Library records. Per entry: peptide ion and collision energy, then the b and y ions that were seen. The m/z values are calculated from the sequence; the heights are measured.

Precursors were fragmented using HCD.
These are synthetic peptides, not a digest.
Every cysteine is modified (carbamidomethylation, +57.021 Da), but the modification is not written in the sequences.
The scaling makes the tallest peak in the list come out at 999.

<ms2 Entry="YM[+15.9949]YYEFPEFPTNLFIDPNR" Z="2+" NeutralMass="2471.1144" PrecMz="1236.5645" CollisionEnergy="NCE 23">
<mass>175.12 311.11 386.21 474.17 501.24 614.33 637.23 761.39 766.28 853.93 874.48 913.34 988.52 1010.40 1081.52 1139.44 1186.62 1286.51 1333.69 1559.79 1706.85 1835.90</mass>
<relInt>20 110 519 140 370 120 140 180 290 70 70 999 30 30 150 140 589 370 130 859 100 70</relInt>
<ann>"y(1)" "b(2)" "y(3)" "b(3)" "y(4)" "y(5)" "b(4)" "y(6)" "b(5)" "y(14)++" "y(7)" "b(6)" "y(8)" "b(7)" "y(17)++" "b(8)" "y(10)" "b(9)" "y(11)" "y(13)" "y(14)" "y(15)"</ann>
</ms2>

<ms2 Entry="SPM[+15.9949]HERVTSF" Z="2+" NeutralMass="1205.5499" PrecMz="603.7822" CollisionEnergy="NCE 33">
<mass>166.09 185.09 253.12 354.17 377.67 427.20 438.22 477.73 511.74 560.27 609.34 738.38 875.44 1022.47</mass>
<relInt>260 180 270 70 110 110 350 300 210 619 270 509 999 230</relInt>
<ann>"y(1)" "b(2)" "y(2)" "y(3)" "b(6)++" "b(7)++" "y(7)++" "b(8)++" "y(8)++" "y(9)++" "y(5)" "y(6)" "y(7)" "y(8)"</ann>
</ms2>

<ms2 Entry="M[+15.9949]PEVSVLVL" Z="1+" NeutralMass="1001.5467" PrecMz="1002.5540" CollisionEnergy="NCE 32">
<mass>245.10 374.14 473.21 560.24 659.31 772.39 871.46</mass>
<relInt>699 819 999 559 320 539 80</relInt>
<ann>"b(2)" "b(3)" "b(4)" "b(5)" "b(6)" "b(7)" "b(8)"</ann>
</ms2>

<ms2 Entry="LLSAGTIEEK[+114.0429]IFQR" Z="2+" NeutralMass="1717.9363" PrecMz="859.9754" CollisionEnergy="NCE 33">
<mass>175.12 227.18 303.18 314.21 450.25 543.31 563.33 588.82 667.86 703.38 746.89 803.43 805.47 934.51 1063.55 1176.64 1277.68 1334.71 1405.74 1492.78</mass>
<relInt>170 320 140 200 380 40 250 70 60 30 130 100 300 400 999 529 260 569 210 539</relInt>
<ann>"y(1)" "b(2)" "y(2)" "b(3)" "y(3)" "b(6)" "y(4)" "y(8)++" "y(10)++" "y(11)++" "y(12)++" "y(13)++" "y(5)" "y(6)" "y(7)" "y(8)" "y(9)" "y(10)" "y(11)" "y(12)"</ann>
</ms2>

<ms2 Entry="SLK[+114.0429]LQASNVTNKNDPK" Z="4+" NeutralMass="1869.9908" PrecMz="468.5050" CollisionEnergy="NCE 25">
<mass>147.11 201.12 222.13 244.17 278.68 342.71 378.22 408.71 443.26 458.25 473.24 476.92 478.76 515.27 556.35 557.63 558.79 594.30 658.33 684.40 714.88 715.37 755.44 816.42 956.52</mass>
<relInt>40 130 50 999 30 40 10 20 240 20 30 30 10 70 80 140 200 519 150 40 190 120 20 70 20</relInt>
<ann>"y(1)" "b(2)" "b(3)++" "y(2)" "b(4)++" "b(5)++" "b(6)++" "y(7)++" "b(3)" "y(8)++" "y(4)" "y(13)+++" "b(8)++" "y(9)++" "b(4)" "y(14)+++" "y(10)++" "y(11)++" "y(12)++" "b(5)" "y(13)++" "y(6)" "b(6)" "y(7)" "b(8)"</ann>
</ms2>

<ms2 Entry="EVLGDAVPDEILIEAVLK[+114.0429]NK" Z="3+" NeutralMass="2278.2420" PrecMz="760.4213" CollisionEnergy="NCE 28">
<mass>147.11 229.12 261.16 342.20 399.22 503.29 514.25 514.81 571.35 585.29 616.38 684.36 715.45 786.48 798.45 847.99 883.51 896.44 915.53 941.02 969.53 1025.48 1026.07 1028.61 1138.56 1141.69 1251.65 1254.78 1383.82 1595.90</mass>
<relInt>30 340 120 60 30 220 30 30 20 90 270 180 190 260 999 260 80 10 400 70 220 100 180 300 110 180 50 30 20 220</relInt>
<ann>"y(1)" "b(2)" "y(2)" "b(3)" "b(4)" "y(3)" "b(5)" "y(8)++" "y(9)++" "b(6)" "y(4)" "b(7)" "y(5)" "y(6)" "y(13)++" "y(14)++" "y(15)++" "b(9)" "y(7)" "y(16)++" "y(17)++" "b(10)" "y(18)++" "y(8)" "b(11)" "y(9)" "b(12)" "y(10)" "y(11)" "y(13)"</ann>
</ms2>

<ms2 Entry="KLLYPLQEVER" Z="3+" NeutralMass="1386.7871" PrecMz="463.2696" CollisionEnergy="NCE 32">
<mass>175.12 202.12 242.19 304.16 308.20 330.67 355.27 403.23 435.74 518.33 532.27 615.39 660.33 728.47 773.42 856.53 870.47</mass>
<relInt>260 10 20 140 60 10 90 290 60 999 609 230 719 150 80 20 20</relInt>
<ann>"y(1)" "y(3)++" "b(2)" "y(2)" "b(5)++" "y(5)++" "b(3)" "y(3)" "y(7)++" "b(4)" "y(4)" "b(5)" "y(5)" "b(6)" "y(6)" "b(7)" "y(7)"</ann>
</ms2>

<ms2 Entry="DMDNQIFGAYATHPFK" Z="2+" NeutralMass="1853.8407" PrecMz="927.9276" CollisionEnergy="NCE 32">
<mass>147.11 247.07 294.18 362.10 391.23 476.14 528.29 569.79 604.20 629.34 700.38 717.29 747.38 863.44 934.48 991.50 1138.57 1251.65 1379.71 1464.62</mass>
<relInt>90 230 100 180 480 230 150 20 470 140 180 100 30 190 120 629 999 350 30 20</relInt>
<ann>"y(1)" "b(2)" "y(2)" "b(3)" "y(3)" "b(4)" "y(4)" "y(10)++" "b(5)" "y(5)" "y(6)" "b(6)" "y(13)++" "y(7)" "y(8)" "y(9)" "y(10)" "y(11)" "y(12)" "b(13)"</ann>
</ms2>

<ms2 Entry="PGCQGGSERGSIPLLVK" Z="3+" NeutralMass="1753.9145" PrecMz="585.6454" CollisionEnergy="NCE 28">
<mass>147.11 155.08 246.18 315.11 359.27 443.17 537.23 569.40 593.77 628.37 642.29 656.88 698.84 720.91 755.38 800.93 804.91 829.44 1186.53</mass>
<relInt>416 166 375 208 83 125 83 125 458 83 208 500 958 333 541 375 125 999 83</relInt>
<ann>"y(1)" "b(2)" "y(2)" "b(3)" "y(3)" "b(4)" "b(11)++" "y(5)" "b(12)++" "y(12)++" "b(13)++" "y(13)++" "b(14)++" "y(14)++" "b(15)++" "y(15)++" "b(16)++" "y(16)++" "b(12)"</ann>
</ms2>

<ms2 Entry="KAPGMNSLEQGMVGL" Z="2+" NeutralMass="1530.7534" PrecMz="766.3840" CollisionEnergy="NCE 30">
<mass>132.10 189.12 200.14 288.19 419.23 464.73 476.25 485.25 528.76 557.27 599.30 604.31 622.79 672.33 686.33 700.84 799.41 928.46 1056.51 1113.54 1244.58 1332.63 1343.64</mass>
<relInt>210 360 240 519 40 40 50 70 100 999 70 50 410 180 90 70 170 230 200 619 689 80 60</relInt>
<ann>"y(1)" "y(2)" "b(2)" "y(3)" "y(4)" "b(9)++" "y(5)" "b(5)" "b(10)++" "b(11)++" "b(6)" "y(6)" "b(12)++" "b(13)++" "b(7)" "b(14)++" "b(8)" "b(9)" "b(10)" "b(11)" "b(12)" "y(13)" "b(13)"</ann>
</ms2>

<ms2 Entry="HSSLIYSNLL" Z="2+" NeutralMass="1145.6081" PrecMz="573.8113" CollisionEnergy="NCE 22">
<mass>132.10 225.10 245.19 351.18 359.23 394.70 425.21 446.26 451.72 508.26 538.30 609.32 701.36 788.39 902.44 1015.52</mass>
<relInt>90 10 180 140 20 60 40 60 160 569 360 70 300 90 999 210</relInt>
<ann>"y(1)" "b(2)" "y(2)" "b(6)++" "y(3)" "b(7)++" "b(4)" "y(4)" "b(8)++" "b(9)++" "b(5)" "y(5)" "b(6)" "b(7)" "b(8)" "b(9)"</ann>
</ms2>